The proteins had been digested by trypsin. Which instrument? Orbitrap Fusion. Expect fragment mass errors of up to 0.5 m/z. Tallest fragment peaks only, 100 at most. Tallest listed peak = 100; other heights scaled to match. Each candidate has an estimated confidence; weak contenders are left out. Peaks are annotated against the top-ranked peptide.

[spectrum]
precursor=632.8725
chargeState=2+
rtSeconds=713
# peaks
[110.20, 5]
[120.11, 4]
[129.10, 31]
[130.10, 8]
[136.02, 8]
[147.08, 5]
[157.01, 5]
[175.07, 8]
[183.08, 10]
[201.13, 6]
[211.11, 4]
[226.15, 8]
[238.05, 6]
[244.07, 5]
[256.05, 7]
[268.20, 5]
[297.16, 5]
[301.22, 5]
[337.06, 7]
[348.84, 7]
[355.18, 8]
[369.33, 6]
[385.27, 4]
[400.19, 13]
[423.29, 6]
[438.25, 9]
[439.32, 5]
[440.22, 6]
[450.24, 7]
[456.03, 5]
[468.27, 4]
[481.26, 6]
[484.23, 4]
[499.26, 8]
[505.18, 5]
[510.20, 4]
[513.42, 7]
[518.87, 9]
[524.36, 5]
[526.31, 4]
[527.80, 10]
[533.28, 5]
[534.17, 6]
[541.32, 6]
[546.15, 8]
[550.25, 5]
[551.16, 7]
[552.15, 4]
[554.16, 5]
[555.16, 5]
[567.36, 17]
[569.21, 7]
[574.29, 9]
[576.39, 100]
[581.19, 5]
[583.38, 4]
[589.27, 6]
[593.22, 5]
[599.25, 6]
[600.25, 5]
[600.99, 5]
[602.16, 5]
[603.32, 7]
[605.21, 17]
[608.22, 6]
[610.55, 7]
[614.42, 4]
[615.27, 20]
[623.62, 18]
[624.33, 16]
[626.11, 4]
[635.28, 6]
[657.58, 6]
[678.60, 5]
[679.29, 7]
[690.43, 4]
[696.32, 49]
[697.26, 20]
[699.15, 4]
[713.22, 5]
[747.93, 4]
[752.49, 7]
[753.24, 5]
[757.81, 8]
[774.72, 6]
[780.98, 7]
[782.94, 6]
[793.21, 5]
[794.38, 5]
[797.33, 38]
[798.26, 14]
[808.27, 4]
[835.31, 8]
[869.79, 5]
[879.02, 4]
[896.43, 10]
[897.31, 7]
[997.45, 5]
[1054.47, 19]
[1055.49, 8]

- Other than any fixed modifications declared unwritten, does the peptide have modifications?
  No, none to report.

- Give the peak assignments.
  {"175.07": "y(1)", "400.19": "y(3)", "599.25": "y(5)", "696.32": "y(6)", "797.33": "y(7)", "896.43": "y(8)", "997.45": "y(9)", "499.26": "y(9)++", "1054.47": "y(10)", "527.80": "y(10)++", "576.39": "y(11)++", "211.11": "b(2)", "268.20": "b(3)", "468.27": "b(5)", "569.21": "b(6)", "157.01": "y(1)-H2O", "510.20": "y(4)-H2O", "679.29": "y(6)-NH3", "518.87": "y(10)-H2O++", "567.36": "y(11)-H2O++", "450.24": "b(5)-H2O", "551.16": "b(6)-H2O", "183.08": "a(2)", "440.22": "a(5)", "623.62": "prec-H2O++", "697.26": "y(6) 13C", "798.26": "y(7) 13C", "897.31": "y(8) 13C", "1055.49": "y(10) 13C"}

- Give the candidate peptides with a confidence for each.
  LPGTVTPAKPQR
P(correct): 99%
Also possible: n/a

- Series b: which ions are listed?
  b2, b3, b5 and b6.

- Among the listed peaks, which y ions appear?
  y1, y3, y5, y6, y7, y8, y9, y10 and y11.

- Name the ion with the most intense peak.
  At m/z 576.39 the ion is y(11)++, which denotes the last 11 residues (PGTVTPAKPQR), charge 2+.